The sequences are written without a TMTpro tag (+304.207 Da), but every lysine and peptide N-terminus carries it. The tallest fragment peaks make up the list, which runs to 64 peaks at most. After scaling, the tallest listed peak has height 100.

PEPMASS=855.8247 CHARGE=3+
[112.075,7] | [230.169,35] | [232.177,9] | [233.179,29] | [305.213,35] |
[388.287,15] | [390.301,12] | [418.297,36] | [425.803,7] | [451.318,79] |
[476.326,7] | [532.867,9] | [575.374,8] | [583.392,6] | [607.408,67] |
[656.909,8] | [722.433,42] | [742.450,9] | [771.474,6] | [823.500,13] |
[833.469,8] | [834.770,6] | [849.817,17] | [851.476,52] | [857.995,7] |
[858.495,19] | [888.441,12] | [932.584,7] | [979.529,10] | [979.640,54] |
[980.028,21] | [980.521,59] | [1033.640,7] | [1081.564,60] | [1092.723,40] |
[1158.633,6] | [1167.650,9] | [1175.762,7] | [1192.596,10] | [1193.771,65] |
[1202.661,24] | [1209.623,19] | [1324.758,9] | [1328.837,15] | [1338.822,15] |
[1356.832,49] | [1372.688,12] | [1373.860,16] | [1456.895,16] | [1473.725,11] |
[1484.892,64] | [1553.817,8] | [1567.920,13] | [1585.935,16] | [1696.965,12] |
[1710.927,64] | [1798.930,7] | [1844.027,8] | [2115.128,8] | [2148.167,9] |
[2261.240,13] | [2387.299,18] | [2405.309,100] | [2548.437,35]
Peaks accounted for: y1 at 451.318, y5 at 980.521, y6 at 1081.564, y7 at 1209.623, y8 at 1372.688, y12 at 2148.167, b1 at 418.297, b2^2 at 425.803, b3 at 979.640, b4 at 1092.723, b5 at 1193.771, b6 at 1356.832, b7 at 1484.892, b8 at 1585.935, b9^2 at 857.995, b10 at 1844.027, b11^2 at 980.028, b12 at 2115.128, y4-H2O at 833.469, y7-NH3 at 1192.596, b5-H2O at 1175.762, b6-H2O at 1338.822, b8-H2O at 1567.920, b9-H2O at 1696.965, a1 at 390.301, a6 at 1328.837, a7 at 1456.895, precursor-H2O^3 at 849.817, intact tag at 305.213
Proposed peptide: IKELTYQTEEDRK
Confidence: 0.99
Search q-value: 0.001; Taxon: Mus musculus; Observed mass: 2564.452 Da

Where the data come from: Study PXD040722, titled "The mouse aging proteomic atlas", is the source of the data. The sample analysed here came from Mus musculus. The sample: strain: C57BL/6J; genotype: wild type; mixed in run: ages 6, 15, 24 and 30 months. Enzyme used for proteolysis: trypsin. Mass spectrometer: Orbitrap Fusion Lumos.